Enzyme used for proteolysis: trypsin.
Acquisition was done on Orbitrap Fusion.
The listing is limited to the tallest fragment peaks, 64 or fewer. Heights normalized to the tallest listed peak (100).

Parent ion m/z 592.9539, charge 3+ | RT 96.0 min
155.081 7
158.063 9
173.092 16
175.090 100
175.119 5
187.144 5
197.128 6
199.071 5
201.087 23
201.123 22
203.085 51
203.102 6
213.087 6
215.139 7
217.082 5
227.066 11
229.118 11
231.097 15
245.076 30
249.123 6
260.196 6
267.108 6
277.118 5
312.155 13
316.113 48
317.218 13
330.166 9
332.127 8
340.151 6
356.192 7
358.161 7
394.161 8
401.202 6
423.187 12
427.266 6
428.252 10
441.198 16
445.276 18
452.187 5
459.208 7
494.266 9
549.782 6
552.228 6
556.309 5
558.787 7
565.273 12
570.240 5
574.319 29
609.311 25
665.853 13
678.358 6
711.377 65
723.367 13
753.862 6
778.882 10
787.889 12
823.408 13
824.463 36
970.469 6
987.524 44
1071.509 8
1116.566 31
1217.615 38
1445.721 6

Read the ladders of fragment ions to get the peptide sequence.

With m/z 592.9539 and charge 3+, the precursor has a neutral mass of 1775.840 Da.

y series, read from the C-terminus, starting from water plus a proton (19.018):
y2 260.196: +241.178 = a gap that fits K + L/I (order open)
y3 317.218: +57.022 = G
y4 445.276: +128.058 = Q
y5 574.319: +129.043 = E
y6 711.377: +137.058 = H
y7 824.463: +113.086 = L/I
y8 987.524: +163.061 = Y
y9 1116.566: +129.042 = E
y10 1217.615: +101.049 = T
y12 1445.721: +228.106 = a gap that fits D + L/I, or E + V, or M + P (order open)
From: last y ion; to: whole peptide (MH+); difference: 331.13 = a gap that this step does not resolve

b ladder from the N-terminus, baseline proton = 1.007:
b2 203.085: +202.078 = a gap that fits A + M, or D + S, or T + T (order open)
b3 332.127: +129.042 = E

The steps fix {202.078}E{228.106}TEYLHEQG{241.178}, where a mass stands for residues that they leave open. Read L as L or I.

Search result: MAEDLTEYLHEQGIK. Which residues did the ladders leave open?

MA accounts for the 202.078 gap (calc. 202.078).
DL accounts for the 228.106 gap (calc. 228.111).
IK accounts for the 241.178 gap (calc. 241.179).
The peptide's calculated mass is 1775.840 Da.

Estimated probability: 99%
Fragment ions: 173.09 (int. AE-28), 175.09 (a2), 187.14 (int. LT-28), 197.13 (int. LT-18), 201.09 (int. AE), 201.12 (int. DL-28), 203.09 (b2), 203.10 (int. TE-28), 213.09 (int. TE-18), 215.14 (int. LT), 217.08 (int. ED-28), 227.07 (int. ED-18), 229.12 (int. DL), 231.10 (int. TE), 245.08 (int. ED), 260.20 (y2), 267.11 (int. HE), 312.16 (int. DLT-18), 316.11 (int. AED), 317.22 (y3), 330.17 (int. DLT), 332.13 (b3), 340.15 (int. EDL-18), 356.19 (y6(2+)), 358.16 (int. EDL), 394.16 (int. TEY), 427.27 (y4-18), 428.25 (y4-17), 445.28 (y4), 452.19 (int. HEQG), 459.21 (int. EDLT), 494.27 (y8(2+)), 549.78 (y9-18(2+)), 556.31 (y5-18), 558.79 (y9(2+)), 574.32 (y5), 609.31 (y10(2+)), 665.85 (y11(2+)), 711.38 (y6), 723.37 (y12(2+)), 778.88 (y13-18(2+)), 787.89 (y13(2+)), 823.41 (y14(2+)), 824.46 (y7), 987.52 (y8), 1116.57 (y9), 1217.62 (y10), 1445.72 (y12)